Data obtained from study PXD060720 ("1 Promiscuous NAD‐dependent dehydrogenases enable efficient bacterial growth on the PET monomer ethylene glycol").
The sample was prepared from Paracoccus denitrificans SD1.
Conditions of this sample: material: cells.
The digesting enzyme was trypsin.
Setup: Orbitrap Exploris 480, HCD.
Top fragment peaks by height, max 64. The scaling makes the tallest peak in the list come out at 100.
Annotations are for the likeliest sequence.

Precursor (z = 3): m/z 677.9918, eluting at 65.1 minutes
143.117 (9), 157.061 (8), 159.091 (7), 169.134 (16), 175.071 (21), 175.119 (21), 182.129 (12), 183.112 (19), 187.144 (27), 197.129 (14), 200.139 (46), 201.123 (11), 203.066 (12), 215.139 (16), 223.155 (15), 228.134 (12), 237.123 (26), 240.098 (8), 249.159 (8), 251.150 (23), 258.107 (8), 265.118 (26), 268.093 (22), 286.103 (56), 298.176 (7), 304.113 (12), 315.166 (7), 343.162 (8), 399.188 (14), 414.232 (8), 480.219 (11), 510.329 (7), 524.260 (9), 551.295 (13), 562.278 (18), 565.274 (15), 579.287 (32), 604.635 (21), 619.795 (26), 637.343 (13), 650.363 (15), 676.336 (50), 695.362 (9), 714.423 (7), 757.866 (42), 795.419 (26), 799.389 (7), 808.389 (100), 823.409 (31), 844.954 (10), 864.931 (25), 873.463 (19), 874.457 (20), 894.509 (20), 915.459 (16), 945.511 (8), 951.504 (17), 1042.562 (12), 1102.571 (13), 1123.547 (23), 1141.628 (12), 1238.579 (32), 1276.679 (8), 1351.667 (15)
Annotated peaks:
  159.09 imm W
  175.07 a2
  175.12 y1
  187.14 int TI-28
  197.13 int TI-18
  203.07 b2
  215.14 int TI
  237.12 int TY-28
  265.12 int TY
  286.10 b3-18
  304.11 b3
  315.17 int KGE
  399.19 b4-18
  524.26 y3
  562.28 y9^2+
  619.80 y10^2+
  637.34 y4
  676.34 y11^2+
  757.87 y12^2+
  799.39 y13-18^2+
  808.39 y13^2+
  823.41 y6
  864.93 y14^2+
  915.46 y15^2+
  951.50 y7
  1123.55 y9
  1238.58 y10
  1351.67 y11
Rank 1: DSTITYIDGDKGELWYR
Certainty: 99%
Other possibilities: nothing close
Modified residues: none
Theoretical neutral mass: 2030.9585 Da
Precursor error: -2.4 ppm
Matched intensity: 57%
Bond coverage: 12 of 16
Measured neutral mass: 2030.954 Da
Order not fixed by the main ion series: D1-S2, G9-D10, G12-E13, W15-Y16